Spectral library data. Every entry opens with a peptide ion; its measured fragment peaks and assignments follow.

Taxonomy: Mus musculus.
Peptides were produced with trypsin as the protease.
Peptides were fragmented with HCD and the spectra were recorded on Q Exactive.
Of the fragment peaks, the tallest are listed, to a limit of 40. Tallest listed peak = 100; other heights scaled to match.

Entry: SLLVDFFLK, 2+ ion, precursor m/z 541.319
Peak: 84.081 / 7 "immonium K-NH3"
Peak: 86.097 / 66 "immonium L/I"
Peak: 91.783 / 11
Peak: 95.086 / 5
Peak: 97.065 / 8
Peak: 99.044 / 10
Peak: 100.112 / 5
Peak: 120.080 / 24 "immonium F"
Peak: 123.042 / 8
Peak: 123.080 / 12
Peak: 129.102 / 6 "y1-H2O"
Peak: 133.086 / 6
Peak: 137.057 / 11
Peak: 141.091 / 7
Peak: 147.113 / 10 "y1"
Peak: 169.085 / 6
Peak: 173.128 / 100 "a2"
Peak: 201.123 / 43 "b2"
Peak: 209.077 / 5
Peak: 237.111 / 6
Peak: 260.197 / 12 "y2"
Peak: 262.113 / 8
Peak: 267.121 / 6
Peak: 287.170 / 6
Peak: 295.149 / 6
Peak: 311.137 / 5
Peak: 314.207 / 7 "b3"
Peak: 328.183 / 6 "int(LVD)"
Peak: 353.118 / 6
Peak: 404.241 / 24
Peak: 410.171 / 9 "int(DFF)"
Peak: 480.279 / 5
Peak: 482.328 / 6
Peak: 535.604 / 5
Peak: 554.328 / 6 "y4"
Peak: 573.330 / 5
Peak: 669.359 / 11 "y5"
Peak: 768.424 / 10 "y6"
Peak: 769.429 / 10
Peak: 881.508 / 17 "y7"
Probability: 0.99